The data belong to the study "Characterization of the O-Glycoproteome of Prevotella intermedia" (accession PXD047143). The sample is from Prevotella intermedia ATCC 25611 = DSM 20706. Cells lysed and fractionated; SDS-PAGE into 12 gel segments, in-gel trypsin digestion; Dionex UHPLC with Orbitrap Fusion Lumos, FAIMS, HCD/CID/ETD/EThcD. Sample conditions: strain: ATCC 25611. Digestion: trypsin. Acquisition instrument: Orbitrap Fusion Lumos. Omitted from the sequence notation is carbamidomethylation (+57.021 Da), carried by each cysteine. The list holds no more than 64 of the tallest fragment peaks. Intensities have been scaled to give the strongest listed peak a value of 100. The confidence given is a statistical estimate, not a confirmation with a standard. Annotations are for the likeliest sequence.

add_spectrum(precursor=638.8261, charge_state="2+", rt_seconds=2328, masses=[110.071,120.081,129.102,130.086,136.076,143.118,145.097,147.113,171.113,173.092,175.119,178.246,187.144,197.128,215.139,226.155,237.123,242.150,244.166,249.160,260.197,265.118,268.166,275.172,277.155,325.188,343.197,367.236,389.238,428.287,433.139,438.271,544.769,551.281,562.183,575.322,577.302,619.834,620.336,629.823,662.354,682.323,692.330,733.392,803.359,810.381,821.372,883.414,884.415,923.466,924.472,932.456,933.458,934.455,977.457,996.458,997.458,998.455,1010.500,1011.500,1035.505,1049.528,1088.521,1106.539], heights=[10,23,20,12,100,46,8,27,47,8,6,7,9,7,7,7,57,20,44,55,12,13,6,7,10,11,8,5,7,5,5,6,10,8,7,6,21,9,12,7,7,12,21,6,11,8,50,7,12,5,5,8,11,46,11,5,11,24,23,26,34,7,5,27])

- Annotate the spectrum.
  821.372 y7 | 171.113 b2 | 934.455 y8 | 143.118 a2 | 1035.505 y9 | 147.113 y1 | 1106.539 y10 | 577.302 y5 | 692.330 y6 | 129.102 y1-H2O | 242.150 b3 | 260.197 y2 | 130.086 y1-NH3 | 325.188 b4-H2O | 803.359 y7-H2O | 544.769 y10-H2O++ | 343.197 b4 | 629.823 precursor-H2O++ | 389.238 y3 | 438.271 b5-H2O | 1088.521 y10-H2O | 433.139 int(EDGM)

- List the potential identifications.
  GLATLEDGMEIK (prob. 0.99)

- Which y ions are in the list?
  y1, y2, y3, y5, y6, y7, y8, y9 and y10.